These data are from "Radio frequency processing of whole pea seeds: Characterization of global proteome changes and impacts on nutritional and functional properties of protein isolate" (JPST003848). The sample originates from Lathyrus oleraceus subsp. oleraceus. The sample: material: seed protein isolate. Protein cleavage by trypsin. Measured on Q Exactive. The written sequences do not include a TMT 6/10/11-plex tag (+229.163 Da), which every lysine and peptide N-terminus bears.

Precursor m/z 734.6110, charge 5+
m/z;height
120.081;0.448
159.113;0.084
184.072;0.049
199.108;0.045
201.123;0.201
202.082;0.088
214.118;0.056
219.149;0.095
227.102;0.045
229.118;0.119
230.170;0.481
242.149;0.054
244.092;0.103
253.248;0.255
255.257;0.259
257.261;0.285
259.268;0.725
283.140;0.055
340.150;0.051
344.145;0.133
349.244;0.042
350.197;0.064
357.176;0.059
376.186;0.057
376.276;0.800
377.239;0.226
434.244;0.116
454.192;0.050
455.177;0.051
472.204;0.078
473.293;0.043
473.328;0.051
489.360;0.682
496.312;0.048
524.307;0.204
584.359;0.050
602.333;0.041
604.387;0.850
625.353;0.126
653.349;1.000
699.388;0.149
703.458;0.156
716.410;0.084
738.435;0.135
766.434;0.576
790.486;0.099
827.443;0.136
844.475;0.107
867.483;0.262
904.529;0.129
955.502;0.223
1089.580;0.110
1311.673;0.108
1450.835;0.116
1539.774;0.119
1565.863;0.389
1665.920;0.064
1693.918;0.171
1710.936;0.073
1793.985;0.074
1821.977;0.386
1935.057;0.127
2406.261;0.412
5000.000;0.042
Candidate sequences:
* FFELTPEKN[Deamidated]QQLQDLDLFVNSVDLK (confidence 0.50)
* FFEITPEKN[Deamidated]QQLQDLDIFVNSVDIK (confidence 0.50)
I/L variants: identical fragment masses.
Peak assignments (top candidate):
- 376.276: y1 +K
- 489.360: y2 +L
- 604.387: y3 +D
- 703.458: y4 +V
- 790.486: y5 +S
- 904.529: y6 +N
- 377.239: b1 +F
- 524.307: b2 +F
- 653.349: b3 +E
- 766.434: b4 +L
- 867.483: b5 +T
- 1450.835: b8 +PEK
- 1565.863: b9 +N[Deamidated]
- 1693.918: b10 +Q
- 1821.977: b11 +Q
- 1935.057: b12 +L
- 1089.580: b14(2+) +QD
- 2406.261: b16 +LD
- 349.244: a1
- 496.312: a2
- 625.353: a3
- 738.435: a4
- 1665.920: a10
- 1793.985: a11
- 184.072: NS-H2O internal
- 199.108: TP internal
- 201.123: DL-CO internal
- 202.082: NS internal
- 214.118: VN internal
- 227.102: PE internal
- 229.118: DL internal
- 242.149: QL internal
- 244.092: N[Deamidated]Q internal
- 344.145: DLD internal
- 357.176: LQD internal
- 376.186: DLF internal
- 472.204: QDLD internal
- 473.293: KN[Deamidated] internal
- 584.359: PEK internal
- 602.333: EKN[Deamidated] internal
- 699.388: PEKN[Deamidated] internal
- 827.443: PEKN[Deamidated]Q internal
- 955.502: PEKN[Deamidated]QQ internal
- 120.081: Imm-F
- 230.170: intact tag